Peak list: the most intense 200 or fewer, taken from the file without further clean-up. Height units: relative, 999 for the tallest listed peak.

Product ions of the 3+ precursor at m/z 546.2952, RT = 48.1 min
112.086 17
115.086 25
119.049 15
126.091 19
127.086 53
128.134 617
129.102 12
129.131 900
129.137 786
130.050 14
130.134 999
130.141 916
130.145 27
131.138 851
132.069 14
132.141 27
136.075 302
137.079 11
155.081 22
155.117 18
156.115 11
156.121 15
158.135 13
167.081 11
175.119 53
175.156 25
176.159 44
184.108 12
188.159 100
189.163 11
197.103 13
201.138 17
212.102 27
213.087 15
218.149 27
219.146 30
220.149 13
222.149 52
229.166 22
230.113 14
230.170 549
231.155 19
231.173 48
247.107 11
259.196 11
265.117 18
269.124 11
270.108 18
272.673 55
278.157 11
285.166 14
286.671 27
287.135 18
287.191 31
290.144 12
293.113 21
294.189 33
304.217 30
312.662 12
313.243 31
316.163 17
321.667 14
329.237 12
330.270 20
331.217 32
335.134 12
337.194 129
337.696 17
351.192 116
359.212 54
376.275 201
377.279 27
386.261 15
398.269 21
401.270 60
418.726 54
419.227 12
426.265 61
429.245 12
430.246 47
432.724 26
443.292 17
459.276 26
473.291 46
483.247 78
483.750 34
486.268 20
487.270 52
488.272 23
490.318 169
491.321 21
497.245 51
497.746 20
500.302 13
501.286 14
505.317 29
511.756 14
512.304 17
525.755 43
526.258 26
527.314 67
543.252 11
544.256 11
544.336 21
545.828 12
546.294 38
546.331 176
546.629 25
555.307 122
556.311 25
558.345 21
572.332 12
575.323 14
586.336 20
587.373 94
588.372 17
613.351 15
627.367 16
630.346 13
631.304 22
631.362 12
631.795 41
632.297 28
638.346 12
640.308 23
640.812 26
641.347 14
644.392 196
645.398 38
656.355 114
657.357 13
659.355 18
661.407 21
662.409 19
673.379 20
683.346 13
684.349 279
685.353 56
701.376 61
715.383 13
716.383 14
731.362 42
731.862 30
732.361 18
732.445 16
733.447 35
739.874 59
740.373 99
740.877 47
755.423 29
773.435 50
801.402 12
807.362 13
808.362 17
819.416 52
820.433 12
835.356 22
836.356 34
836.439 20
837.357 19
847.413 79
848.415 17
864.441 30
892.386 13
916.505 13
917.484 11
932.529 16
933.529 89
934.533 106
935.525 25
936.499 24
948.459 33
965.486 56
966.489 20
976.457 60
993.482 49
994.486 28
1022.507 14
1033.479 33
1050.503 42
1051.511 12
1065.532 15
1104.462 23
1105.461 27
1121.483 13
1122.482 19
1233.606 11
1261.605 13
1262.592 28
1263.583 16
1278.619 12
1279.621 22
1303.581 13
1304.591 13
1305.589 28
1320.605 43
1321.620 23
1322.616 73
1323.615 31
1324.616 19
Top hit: (tmt)-GREEYEGPNK(tmt) - 0.99
PTMs: a TMT 6/10/11-plex tag on the N-terminus and a TMT 6/10/11-plex tag on K10
Molecular formula: C65[13C]8H115N17[15N]2O23
Precursor mass error: +0.9 ppm
Explained intensity: 71%
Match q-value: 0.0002
Source protein: Splicing factor, proline- and glutamine-rich (SFPQ, P23246)
Position in protein: 694-703
Peak labels:
mz,ion
376.275,y1
490.318,y2
587.373,y3
294.189,y3++
644.392,y4
773.435,y5
936.499,y6
1065.532,y7
287.191,b1
443.292,b2
222.149,b2++
572.332,b3
286.671,b3++
701.376,b4
351.192,b4++
864.441,b5
432.724,b5++
993.482,b6
497.245,b6++
1050.503,b7
525.755,b7++
1261.605,b9
631.304,b9++
473.291,y2-NH3
627.367,y4-NH3
755.423,y5-H2O
426.265,b2-NH3
555.307,b3-NH3
278.157,b3-NH3++
684.349,b4-NH3
847.413,b5-NH3
976.457,b6-NH3
1033.479,b7-NH3
259.196,a1
544.336,a3
673.379,a4
836.439,a5
965.486,a6
1022.507,a7
1233.606,a9
546.294,p+++
127.086,GP-CO internal
155.081,GP internal
184.108,PN-CO internal
212.102,PN internal
265.117,EY-CO internal
269.124,GPN internal
293.113,EY internal
112.086,R-NH3 immonium
136.075,Y immonium
230.170,tag ion
128.134,tag reporter
129.131,tag reporter
129.137,tag reporter
130.134,tag reporter
130.141,tag reporter
130.145,tag reporter
131.138,tag reporter
132.141,tag reporter isotope
137.079,Y immonium isotope
231.173,tag ion isotope
377.279,y1 isotope
491.321,y2 isotope
497.746,b6++ isotope
526.258,b7++ isotope
546.629,p+++ isotope
556.311,b3-NH3 isotope
588.372,y3 isotope
645.398,y4 isotope
685.353,b4-NH3 isotope
848.415,b5-NH3 isotope
966.489,a6 isotope
994.486,b6 isotope
1051.511,b7 isotope

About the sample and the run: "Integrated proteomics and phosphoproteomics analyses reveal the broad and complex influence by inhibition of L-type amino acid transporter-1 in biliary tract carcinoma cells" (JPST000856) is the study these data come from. Derived from Homo sapiens. Recorded for this sample: strain: KKU-100; material: biliary tract cancer cells; extract: whole proteome. The protein sample was treated with trypsin for digestion. The peptides were measured on Q Exactive.